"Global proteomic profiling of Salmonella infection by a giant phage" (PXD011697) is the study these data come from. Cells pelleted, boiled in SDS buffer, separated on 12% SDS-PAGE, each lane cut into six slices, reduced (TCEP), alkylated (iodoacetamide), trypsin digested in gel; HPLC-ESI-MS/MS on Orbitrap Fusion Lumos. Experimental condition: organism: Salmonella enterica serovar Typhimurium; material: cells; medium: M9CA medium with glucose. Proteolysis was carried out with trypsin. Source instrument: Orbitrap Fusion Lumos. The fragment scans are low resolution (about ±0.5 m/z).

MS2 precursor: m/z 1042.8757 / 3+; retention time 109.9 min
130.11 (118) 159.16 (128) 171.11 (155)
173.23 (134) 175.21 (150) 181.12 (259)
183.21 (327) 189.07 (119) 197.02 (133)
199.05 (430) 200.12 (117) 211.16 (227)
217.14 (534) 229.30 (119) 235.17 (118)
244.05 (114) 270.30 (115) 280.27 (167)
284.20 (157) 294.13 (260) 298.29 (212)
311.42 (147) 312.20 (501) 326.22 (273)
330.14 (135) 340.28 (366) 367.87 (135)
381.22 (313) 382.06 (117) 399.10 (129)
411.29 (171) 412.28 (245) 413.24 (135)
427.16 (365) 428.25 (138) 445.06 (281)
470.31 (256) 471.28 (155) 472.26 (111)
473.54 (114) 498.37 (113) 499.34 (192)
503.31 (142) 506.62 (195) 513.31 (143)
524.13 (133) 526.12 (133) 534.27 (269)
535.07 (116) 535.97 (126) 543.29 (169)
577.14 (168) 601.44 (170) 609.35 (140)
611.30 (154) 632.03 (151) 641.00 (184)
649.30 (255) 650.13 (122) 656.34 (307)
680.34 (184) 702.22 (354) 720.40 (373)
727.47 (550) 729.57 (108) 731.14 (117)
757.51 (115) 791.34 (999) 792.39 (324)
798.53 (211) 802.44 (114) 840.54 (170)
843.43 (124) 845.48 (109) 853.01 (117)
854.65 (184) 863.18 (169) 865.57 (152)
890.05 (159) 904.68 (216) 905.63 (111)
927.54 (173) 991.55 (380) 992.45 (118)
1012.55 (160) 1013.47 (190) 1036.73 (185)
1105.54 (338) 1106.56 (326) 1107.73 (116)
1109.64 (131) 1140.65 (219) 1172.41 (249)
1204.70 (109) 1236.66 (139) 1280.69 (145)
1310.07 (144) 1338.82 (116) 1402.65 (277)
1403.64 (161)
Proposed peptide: ESIDPIEAIRPAW(diox)LTPTVNSIAADLM(ox)VR (very likely, 85%)
Calculated monoisotopic mass: 3125.6067 Da
Mass error: -0.5 ppm
Intensity explained: 38%
Bonds covered: 15 of 27
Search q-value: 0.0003
Neutral mass: 3125.605 Da
Order not shown by the fragments: E1-S2, P5-I6, A8-P11, A12-T15, P16-T17, S20-I21, L25-V27
Annotation:
175.21 y1
534.27 y4
649.30 y5
720.40 y6
791.34 y7
991.55 y9
1105.54 y10
1204.70 y11
1402.65 y13
1172.41 y21++
1236.66 y22++
217.14 b2
330.14 b3
445.06 b4
611.30 b11++
863.18 b15++
199.05 b2-H2O
312.20 b3-H2O
427.16 b4-H2O
524.13 b5-H2O
189.07 a2
702.22 y13++ or y6-H2O
428.25 b4-H2O iso1
650.13 y5 iso1
792.39 y7 iso1
992.45 y9 iso1
1403.64 y13 iso1